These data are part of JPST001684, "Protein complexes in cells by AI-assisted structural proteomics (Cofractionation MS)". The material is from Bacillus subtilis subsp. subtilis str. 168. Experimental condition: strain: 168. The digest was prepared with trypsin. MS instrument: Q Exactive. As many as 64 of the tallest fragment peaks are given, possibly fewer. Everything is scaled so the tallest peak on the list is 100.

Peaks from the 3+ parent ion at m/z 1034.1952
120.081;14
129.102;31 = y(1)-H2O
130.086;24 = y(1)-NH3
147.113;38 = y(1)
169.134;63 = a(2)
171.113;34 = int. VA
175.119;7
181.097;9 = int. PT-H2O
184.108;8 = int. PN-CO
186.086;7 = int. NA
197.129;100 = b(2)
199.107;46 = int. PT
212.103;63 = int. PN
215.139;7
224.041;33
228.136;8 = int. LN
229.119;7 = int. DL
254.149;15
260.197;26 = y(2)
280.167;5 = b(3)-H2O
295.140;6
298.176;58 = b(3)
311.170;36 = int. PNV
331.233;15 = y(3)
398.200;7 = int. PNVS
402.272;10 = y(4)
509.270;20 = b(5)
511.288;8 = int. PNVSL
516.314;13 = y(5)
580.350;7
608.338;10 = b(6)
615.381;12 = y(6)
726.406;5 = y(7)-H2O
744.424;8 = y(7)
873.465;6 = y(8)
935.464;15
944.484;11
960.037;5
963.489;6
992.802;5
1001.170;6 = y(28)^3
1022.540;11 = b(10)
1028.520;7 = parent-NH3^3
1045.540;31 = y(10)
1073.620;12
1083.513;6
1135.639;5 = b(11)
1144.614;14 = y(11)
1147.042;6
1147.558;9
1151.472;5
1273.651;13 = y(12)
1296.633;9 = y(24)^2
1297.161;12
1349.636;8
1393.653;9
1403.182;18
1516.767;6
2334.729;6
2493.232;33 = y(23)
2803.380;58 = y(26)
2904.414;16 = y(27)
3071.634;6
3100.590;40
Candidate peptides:
1. VPTPNVSLVDLVAELNQEVTAEEVNAALK and a calcium ion in place of two protons (+37.947 Da), position not fixed by the fragments, 90%
Organism: Bacillus subtilis
Precursor neutral mass: 3099.564 Da